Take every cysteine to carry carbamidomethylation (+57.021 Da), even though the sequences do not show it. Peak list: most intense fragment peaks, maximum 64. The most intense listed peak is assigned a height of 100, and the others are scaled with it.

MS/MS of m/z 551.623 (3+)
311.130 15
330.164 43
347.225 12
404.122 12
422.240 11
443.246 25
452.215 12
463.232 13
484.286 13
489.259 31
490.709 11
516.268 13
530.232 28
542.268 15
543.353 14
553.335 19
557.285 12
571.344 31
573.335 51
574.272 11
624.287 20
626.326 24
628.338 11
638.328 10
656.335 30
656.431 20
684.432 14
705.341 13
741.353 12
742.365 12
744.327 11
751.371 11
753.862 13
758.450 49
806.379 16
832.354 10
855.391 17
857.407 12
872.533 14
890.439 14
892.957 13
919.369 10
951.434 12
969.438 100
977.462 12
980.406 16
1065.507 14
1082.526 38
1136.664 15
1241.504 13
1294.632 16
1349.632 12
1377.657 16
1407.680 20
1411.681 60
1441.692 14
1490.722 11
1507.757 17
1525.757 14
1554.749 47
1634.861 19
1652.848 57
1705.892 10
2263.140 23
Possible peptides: {"KLTDIINNDHENVK": 0.98}
Modifications: none
Molecular formula: C70H117N21O25
Calculated monoisotopic mass: 1651.8529 Da
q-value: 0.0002
Protein match: Glycerol-3-phosphate dehydrogenase 1-like protein (Gpd1l, Q3ULJ0)
Protein's organism: Mus musculus
Measured neutral mass: 1651.847 Da
Matched peaks: internal LTD = 330.164, y4 = 489.259, a5 = 543.353, b5-H2O = 553.335, b5 = 571.344, y5 = 626.326, b11-H2O++ = 638.328, a6 = 656.431, b6 = 684.432, y6 = 741.353, y7 = 855.391, y8-H2O = 951.434, y8 = 969.438, y9-NH3 = 1065.507, y9 = 1082.526, b12 = 1407.680, y12 = 1411.681, y13-NH3 = 1507.757

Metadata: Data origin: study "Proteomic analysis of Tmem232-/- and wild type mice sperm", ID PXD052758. Taxon: Mus musculus. Sample conditions: material: sperm from caudal epididymis; time: 8 weeks old; multiplexed genotypes: Tmem232 knockout and wild type. For digestion, trypsin was used. Acquisition instrument: timsTOF Pro. Note that fragments of known charge are reported as if singly charged.